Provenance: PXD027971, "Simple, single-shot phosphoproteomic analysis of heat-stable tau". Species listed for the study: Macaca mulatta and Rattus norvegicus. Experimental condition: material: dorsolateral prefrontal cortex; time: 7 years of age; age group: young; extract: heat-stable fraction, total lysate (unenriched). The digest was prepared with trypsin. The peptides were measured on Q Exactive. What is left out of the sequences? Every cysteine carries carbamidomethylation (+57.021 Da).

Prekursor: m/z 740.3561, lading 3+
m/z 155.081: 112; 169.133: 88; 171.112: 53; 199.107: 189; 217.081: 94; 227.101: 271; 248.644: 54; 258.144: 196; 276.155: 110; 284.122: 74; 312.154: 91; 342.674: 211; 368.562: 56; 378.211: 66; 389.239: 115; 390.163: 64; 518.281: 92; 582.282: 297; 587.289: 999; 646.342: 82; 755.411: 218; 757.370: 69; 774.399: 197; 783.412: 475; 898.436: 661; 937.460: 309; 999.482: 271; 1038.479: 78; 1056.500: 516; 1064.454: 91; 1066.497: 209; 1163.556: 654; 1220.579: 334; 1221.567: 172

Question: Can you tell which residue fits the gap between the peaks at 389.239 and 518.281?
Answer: gap=129.042; residue=glutamate (E); residue mass=129.043

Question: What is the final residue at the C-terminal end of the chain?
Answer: Lysine, symbol K.

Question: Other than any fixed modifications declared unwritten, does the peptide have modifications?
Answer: No reportable modification.

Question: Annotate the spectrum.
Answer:
  276.155 y2
  389.239 y3
  518.281 y4
  646.342 y5
  774.399 y6
  937.460 y7
  1066.497 y8
  1163.556 y9
  582.282 y9^2+
  1220.579 y10
  587.289 b6
  342.674 b7^2+
  783.412 b8
  898.436 b9
  999.482 b10
  1056.500 b11
  258.144 y2-H2O
  757.370 y6-NH3
  755.411 a8
  155.081 GP internal
  199.107 PE-CO internal
  217.081 DT internal
  227.101 PE internal
  284.122 GPE internal
  312.154 PVD internal
  390.163 PEY internal

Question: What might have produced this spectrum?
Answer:
#1 RQTSGGPVDTGPEYQQELEK | 0.99

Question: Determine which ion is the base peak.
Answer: m/z 587.289 is assigned as b6, that is, the first 6 residues (RQTSGG), charge 1+.